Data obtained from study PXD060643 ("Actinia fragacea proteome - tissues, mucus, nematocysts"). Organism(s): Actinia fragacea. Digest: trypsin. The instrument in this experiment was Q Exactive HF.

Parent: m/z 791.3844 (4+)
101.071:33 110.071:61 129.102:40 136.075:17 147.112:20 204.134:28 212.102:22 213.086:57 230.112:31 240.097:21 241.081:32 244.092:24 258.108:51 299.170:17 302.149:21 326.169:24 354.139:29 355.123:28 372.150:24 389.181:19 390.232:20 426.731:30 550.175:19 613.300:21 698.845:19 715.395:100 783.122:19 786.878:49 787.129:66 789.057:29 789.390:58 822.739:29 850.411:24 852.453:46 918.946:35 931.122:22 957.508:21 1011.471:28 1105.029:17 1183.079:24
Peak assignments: y1 at 147.11; y2 at 204.13; y4 at 390.23; y7 at 715.40; y8 at 852.45; y8²⁺ at 426.73; y16²⁺ at 850.41; y17²⁺ at 918.95; y20²⁺ at 1105.03; y22²⁺ at 1183.08; y22³⁺ at 789.06; y23³⁺ at 822.74; y26³⁺ at 931.12; b2 at 258.11; b3 at 372.15; y1-H2O at 129.10; b2-H2O at 240.10; b2-NH3 at 241.08; b3-H2O at 354.14; b3-NH3 at 355.12; a1 at 101.07; a2 at 230.11; parent-H2O⁴⁺ at 786.88; parent-NH3⁴⁺ at 787.13; internal NP at 212.10; internal PD at 213.09; internal EN at 244.09; internal PDL at 326.17; immonium H at 110.07; y22³⁺ isotope at 789.39
Suggested sequence: QENPDLTGVC(cam)IVHC(cam)ETSTGVIHPVESVGK
Posterior probability: 90%
Formula: C133H216N38O47S2
Error: -1.2 ppm
Bonds covered: 12 of 28
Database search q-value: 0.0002
Measured neutral mass: 3161.508 Da
Termini: one end was not made by the enzyme